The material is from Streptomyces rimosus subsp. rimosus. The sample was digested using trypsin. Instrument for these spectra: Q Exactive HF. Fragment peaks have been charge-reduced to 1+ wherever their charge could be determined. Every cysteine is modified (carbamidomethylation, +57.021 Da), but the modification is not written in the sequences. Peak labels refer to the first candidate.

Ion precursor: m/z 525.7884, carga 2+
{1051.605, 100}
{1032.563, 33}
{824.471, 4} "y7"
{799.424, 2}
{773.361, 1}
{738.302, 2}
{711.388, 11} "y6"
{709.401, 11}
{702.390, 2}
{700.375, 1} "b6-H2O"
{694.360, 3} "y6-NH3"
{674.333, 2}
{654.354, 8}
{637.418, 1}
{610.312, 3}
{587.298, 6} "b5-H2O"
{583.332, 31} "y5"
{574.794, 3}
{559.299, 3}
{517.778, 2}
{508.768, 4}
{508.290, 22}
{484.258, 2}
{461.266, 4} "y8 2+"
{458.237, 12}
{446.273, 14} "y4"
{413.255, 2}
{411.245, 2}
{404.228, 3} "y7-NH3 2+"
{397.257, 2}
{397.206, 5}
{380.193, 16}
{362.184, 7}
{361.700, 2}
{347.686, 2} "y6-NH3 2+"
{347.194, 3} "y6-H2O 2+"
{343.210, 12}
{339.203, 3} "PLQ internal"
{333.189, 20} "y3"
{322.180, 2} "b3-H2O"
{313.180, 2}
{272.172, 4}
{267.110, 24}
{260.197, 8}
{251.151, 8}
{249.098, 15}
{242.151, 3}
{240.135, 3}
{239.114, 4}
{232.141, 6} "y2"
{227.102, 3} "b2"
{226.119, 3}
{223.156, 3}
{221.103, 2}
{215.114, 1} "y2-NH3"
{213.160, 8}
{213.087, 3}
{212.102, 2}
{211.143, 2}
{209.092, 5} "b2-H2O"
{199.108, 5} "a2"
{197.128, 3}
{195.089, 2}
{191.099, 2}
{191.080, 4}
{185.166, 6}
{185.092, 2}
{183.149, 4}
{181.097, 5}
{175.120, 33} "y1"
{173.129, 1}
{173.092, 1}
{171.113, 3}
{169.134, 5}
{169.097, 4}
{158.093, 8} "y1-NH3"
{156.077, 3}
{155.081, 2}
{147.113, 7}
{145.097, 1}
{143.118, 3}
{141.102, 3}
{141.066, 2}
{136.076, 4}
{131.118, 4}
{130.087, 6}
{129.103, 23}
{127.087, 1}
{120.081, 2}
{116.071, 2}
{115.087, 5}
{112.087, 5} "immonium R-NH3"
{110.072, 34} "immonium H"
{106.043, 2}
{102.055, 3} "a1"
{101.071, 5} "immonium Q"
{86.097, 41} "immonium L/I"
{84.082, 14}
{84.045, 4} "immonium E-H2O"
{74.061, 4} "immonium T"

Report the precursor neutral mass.
The expression (m/z − 1.00728) × 2 evaluates to 1049.562 Da.

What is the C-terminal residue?
Arginine, symbol R.

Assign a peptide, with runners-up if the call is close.
EPLQHITGR (0.99)

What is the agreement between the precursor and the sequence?
Using the theoretical m/z of 525.7882, one obtains an error of +0.4 ppm.

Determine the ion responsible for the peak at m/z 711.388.
m/z 711.388 is due to y6, that is, the last 6 residues (QHITGR), charge 1+.

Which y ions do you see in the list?
y1, y2, y3, y4, y5, y6, y7 and y8.